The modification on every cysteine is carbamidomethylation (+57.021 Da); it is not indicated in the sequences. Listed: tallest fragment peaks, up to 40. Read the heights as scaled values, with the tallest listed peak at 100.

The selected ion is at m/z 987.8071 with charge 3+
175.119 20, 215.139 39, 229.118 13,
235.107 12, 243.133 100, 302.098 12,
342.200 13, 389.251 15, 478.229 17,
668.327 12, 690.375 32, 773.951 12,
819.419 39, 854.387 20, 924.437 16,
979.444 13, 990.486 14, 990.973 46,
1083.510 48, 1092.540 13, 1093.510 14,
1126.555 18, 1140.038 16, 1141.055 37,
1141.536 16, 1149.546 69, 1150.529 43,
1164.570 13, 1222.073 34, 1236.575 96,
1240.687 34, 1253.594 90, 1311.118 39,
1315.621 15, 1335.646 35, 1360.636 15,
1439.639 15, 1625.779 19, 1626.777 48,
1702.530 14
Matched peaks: y1+ 175.12; a2+ 215.14; int(EV) 229.12; b2+ 243.13; int(GDE) 302.10; b3+ 342.20; y3+ 389.25; y13++ 668.33; y6+ 690.38; y7+ 819.42; y21++ 1141.06; y11+ 1149.55; y12+ 1236.58; y23++ 1253.59; y13+ 1335.65; b14+ 1626.78
Sequence: LEVNPQQGYILGYEVSGTGDEATETLR with a sodium ion in place of a proton (+21.982 Da); the site is not settled
Confidence in the match: tentative, 40%
Precursor neutral mass: 2960.399 Da

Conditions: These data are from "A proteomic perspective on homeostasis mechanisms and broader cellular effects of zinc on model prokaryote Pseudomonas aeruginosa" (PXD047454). The sample derives from Pseudomonas aeruginosa PAO1. Sample details: material: cells; medium: M9 minimal medium; time: 16 h (mid-log phase). Digestion was done with trypsin. Note that the instrument was Q Exactive.